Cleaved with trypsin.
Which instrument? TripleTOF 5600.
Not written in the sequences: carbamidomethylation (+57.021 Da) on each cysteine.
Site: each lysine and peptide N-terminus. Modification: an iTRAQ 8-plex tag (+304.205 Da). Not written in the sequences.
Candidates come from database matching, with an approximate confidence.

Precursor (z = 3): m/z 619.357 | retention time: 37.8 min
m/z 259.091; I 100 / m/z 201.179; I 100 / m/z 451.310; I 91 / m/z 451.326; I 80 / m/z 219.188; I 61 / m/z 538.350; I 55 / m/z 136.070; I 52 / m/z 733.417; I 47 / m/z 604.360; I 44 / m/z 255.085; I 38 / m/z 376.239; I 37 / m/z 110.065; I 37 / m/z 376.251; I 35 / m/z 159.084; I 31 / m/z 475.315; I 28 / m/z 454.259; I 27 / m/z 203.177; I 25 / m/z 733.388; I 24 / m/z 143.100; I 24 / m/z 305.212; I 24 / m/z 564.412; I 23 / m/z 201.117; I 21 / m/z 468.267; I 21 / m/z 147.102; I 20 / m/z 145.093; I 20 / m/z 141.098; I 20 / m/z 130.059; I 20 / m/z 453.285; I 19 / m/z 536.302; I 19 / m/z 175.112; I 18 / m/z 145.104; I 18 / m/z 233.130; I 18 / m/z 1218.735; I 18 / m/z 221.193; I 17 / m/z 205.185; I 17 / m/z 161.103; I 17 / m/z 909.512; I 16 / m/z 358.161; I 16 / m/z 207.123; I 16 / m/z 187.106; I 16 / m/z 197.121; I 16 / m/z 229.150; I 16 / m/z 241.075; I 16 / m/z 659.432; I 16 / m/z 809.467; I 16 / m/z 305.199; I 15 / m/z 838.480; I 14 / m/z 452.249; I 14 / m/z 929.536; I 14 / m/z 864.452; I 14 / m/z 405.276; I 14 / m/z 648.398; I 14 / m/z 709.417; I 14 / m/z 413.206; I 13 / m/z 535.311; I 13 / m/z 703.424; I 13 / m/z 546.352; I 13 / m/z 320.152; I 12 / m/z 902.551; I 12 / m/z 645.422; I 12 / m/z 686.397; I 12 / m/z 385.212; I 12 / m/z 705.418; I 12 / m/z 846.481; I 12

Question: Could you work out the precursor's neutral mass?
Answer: 1855.049 Da; that is (m/z − 1.00728) times 3.

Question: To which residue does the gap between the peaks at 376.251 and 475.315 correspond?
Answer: The observed gap, 99.064, agrees with the residue mass of valine (V), 99.068.

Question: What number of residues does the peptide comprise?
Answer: 11 residues in total.

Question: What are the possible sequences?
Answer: AVEELTEELSK (0.99)

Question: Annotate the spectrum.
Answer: whole tag at 305.212, b1 at 376.251, y1 at 451.326, b2 at 475.315, y2 at 538.350, b3 at 604.360, b4 at 733.417, b5 at 846.481, y5 at 909.512, b6-H2O at 929.536

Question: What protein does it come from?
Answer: Microtubule-associated protein (Ahy_A03g010796, A0A445DNH7), residues 97 to 107 (other genes whose proteins hold it: 1).

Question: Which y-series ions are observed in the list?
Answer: y1, y2 and y5.

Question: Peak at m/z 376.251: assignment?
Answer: It is b1 at m/z 376.251: the first residue (A), charge 1+.

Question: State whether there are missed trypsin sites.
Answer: None were missed.